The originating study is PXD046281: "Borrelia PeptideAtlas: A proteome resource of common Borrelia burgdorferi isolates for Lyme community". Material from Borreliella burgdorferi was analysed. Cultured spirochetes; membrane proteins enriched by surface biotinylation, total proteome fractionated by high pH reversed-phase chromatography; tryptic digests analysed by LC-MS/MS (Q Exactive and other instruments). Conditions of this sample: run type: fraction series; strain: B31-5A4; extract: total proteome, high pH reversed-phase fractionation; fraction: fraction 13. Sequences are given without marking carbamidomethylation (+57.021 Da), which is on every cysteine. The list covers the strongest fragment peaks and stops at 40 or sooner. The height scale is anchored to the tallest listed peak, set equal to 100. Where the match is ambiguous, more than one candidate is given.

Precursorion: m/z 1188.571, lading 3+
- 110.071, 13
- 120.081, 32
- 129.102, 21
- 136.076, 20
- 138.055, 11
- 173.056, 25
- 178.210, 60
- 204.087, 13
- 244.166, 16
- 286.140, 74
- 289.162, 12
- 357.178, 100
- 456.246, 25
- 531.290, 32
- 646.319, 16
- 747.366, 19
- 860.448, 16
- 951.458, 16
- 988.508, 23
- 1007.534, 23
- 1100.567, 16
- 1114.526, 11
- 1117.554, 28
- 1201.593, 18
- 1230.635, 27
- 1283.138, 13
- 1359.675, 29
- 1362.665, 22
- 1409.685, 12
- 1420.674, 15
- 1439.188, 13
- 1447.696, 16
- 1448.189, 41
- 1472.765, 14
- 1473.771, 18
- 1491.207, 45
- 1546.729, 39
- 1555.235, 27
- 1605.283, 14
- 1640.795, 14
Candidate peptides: {"(ac)-ELAVQSGNGTYSDADRGSIQIEIEQLTDEINR": 0.99}
PTMs: acetylation on the N-terminus | Bonds covered: 17 of 31 | Order not fixed by the main ion series: E1-V4, G7-T10, S12-D13, A14-D15, R16-Q20, E29-I30, N31-R32
Fragment ions: 289.162 y2 | 531.290 y4 | 646.319 y5 | 747.366 y6 | 860.448 y7 | 988.508 y8 | 1117.554 y9 | 1230.635 y10 | 1359.675 y11 | 1472.765 y12 | 1007.534 y17^2+ | 1100.567 y19^2+ | 1201.593 y21^2+ | 1283.138 y22^2+ | 1447.696 y26^2+ | 1491.207 y27^2+ | 1555.235 y28^2+ | 1439.188 y26-NH3^2+ | 1546.729 y28-NH3^2+ | 357.178 internal EIN | 136.076 imm. Y | 1448.189 y26^2+ isotope | 1473.771 y12 isotope